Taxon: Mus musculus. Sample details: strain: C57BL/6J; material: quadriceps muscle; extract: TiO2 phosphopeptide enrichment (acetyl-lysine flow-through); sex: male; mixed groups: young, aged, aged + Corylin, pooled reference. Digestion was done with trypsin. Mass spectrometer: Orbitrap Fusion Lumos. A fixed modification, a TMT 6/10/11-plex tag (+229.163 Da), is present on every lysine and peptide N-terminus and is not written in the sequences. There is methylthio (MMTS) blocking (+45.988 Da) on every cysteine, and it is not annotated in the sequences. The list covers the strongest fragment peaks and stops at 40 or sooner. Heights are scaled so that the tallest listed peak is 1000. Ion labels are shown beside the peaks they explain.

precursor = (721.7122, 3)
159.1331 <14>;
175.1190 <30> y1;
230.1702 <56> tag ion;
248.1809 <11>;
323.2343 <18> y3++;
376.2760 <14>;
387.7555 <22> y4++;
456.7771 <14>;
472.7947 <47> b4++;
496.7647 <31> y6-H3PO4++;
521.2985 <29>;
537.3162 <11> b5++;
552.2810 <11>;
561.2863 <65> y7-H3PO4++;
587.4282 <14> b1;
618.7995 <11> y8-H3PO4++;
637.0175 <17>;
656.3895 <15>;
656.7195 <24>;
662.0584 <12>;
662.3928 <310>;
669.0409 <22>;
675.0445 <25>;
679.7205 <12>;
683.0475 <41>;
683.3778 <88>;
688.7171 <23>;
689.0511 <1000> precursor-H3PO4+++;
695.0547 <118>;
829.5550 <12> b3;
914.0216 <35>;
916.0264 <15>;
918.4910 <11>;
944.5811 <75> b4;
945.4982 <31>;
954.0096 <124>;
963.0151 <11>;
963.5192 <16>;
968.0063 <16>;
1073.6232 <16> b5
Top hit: KLEDECS(+79.97)ELKR
Conf.: 99%
Alternative assignments: -
Modified residues: phosphorylation on S7
Monoisotopic mass: 2162.1085 Da
Precursor mass error: +2.9 ppm
Explained intensity: 57%
Bonds covered: 7 of 10
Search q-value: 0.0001
From protein: Myosin-7 (Myh7, Q91Z83)
Position in protein: 942-952
Organism: Mus musculus
Observed mass: 2162.115 Da